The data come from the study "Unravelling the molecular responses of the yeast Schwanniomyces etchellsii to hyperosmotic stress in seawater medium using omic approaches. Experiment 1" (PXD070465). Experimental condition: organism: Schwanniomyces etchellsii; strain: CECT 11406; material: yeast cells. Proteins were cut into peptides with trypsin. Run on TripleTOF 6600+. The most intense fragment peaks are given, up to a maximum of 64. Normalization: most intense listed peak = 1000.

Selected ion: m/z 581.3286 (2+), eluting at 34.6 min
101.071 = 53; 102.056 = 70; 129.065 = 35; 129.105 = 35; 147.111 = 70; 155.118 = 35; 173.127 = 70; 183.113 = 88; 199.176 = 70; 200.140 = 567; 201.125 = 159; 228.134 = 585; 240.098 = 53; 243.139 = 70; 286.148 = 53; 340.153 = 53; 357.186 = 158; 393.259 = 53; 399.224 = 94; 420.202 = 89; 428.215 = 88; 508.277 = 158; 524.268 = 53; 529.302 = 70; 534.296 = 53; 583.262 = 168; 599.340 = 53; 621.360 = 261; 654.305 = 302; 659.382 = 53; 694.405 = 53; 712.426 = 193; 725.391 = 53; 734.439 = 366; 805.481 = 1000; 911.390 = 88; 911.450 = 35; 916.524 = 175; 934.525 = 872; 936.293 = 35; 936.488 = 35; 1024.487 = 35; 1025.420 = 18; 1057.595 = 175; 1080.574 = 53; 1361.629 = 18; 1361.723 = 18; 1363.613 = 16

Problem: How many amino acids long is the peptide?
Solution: The peptide is 10 residues long.

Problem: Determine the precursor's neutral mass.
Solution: It is 1160.643 Da, since (m/z − 1.00728) × 2 gives that value.

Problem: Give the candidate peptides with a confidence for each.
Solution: NLEALIDFVK
Probability: 0.99

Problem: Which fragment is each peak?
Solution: E immonium = 102.056, y1 = 147.111, a2 = 200.140, b2 = 228.134, b3-NH3 = 340.153, b4 = 428.215, y4 = 508.277, b5-NH3 = 524.268, y5 = 621.360, y6 = 734.439, y7 = 805.481, y8 = 934.525

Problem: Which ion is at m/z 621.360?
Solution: The ion observed at m/z 621.360 is y5. It represents the last 5 residues (IDFVK), charge 1+.

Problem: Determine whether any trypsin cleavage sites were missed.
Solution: The peptide contains none.